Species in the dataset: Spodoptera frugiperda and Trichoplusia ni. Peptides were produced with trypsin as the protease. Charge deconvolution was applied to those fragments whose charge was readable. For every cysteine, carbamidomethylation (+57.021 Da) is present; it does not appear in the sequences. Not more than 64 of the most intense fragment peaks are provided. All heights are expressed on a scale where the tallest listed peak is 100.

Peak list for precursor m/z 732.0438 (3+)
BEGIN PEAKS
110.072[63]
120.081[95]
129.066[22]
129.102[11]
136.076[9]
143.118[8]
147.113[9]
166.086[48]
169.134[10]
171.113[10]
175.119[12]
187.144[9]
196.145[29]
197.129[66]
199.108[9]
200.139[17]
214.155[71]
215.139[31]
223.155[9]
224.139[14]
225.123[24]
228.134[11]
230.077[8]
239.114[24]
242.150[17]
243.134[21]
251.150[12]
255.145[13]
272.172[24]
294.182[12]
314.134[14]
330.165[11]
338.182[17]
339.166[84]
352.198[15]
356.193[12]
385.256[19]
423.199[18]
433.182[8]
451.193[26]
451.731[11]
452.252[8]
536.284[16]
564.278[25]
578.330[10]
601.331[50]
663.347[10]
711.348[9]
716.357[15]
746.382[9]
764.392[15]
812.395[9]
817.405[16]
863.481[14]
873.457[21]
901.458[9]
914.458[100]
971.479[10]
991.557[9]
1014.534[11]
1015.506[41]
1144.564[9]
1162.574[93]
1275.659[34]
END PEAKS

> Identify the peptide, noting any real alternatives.
QINLPDTHIFTPTDSEIPR - 0.99

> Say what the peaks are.
175.119 y1, 272.172 y2, 385.256 y3, 601.331 y5, 716.357 y6, 817.405 y7, 914.458 y8, 1015.506 y9, 1162.574 y10, 1275.659 y11, 242.150 b2, 356.193 b3, 255.145 y2-17, 1144.564 y10-18, 224.139 b2-18, 225.123 b2-17, 338.182 b3-18, 339.166 b3-17, 452.252 b4-17, 663.347 b6-18, 764.392 b7-18, 901.458 b8-18, 1014.534 b9-18, 214.155 a2, 171.113 TP-28 internal, 199.108 TP internal, 200.139 IN-28 internal, 215.139 EI-28 internal, 223.155 HI-28 internal, 228.134 IN internal, 239.114 TH internal, 243.134 EI internal, 251.150 HI internal, 314.134 PDT internal, 330.165 SEI internal, 352.198 THI internal, 451.193 PDTH internal, 564.278 PDTHI internal, 711.348 PDTHIF internal, 110.072 Imm-H, 120.081 Imm-F

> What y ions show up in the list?
y1, y2, y3, y5, y6, y7, y8, y9, y10 and y11.

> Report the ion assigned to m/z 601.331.
The peak at m/z 601.331 is assigned to y5, which represents the last 5 residues (SEIPR), charge 1+.